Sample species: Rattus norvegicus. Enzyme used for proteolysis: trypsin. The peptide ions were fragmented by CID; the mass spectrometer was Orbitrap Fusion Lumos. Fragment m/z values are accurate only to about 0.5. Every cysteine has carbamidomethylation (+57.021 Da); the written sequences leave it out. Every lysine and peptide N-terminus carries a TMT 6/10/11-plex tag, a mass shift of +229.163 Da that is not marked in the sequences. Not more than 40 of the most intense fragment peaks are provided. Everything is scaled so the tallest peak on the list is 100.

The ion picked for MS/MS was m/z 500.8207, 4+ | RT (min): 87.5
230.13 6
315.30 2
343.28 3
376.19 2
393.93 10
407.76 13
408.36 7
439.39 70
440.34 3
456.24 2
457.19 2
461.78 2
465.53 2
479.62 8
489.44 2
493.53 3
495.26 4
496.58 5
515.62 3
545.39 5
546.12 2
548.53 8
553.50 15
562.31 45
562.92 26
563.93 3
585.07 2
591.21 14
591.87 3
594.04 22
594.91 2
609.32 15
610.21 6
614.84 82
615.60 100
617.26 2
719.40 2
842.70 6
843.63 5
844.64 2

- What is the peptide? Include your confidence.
  INKPPDSGKK - 0.99

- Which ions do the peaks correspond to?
  439.39 → y4++ or b2-H2O+
562.31 → b6++
594.04 → y7++
553.50 → b6-H2O++ or y9+++
407.76 → b3++
545.39 → y6++
343.28 → b1+
457.19 → b2+
376.19 → y1+
315.30 → a1+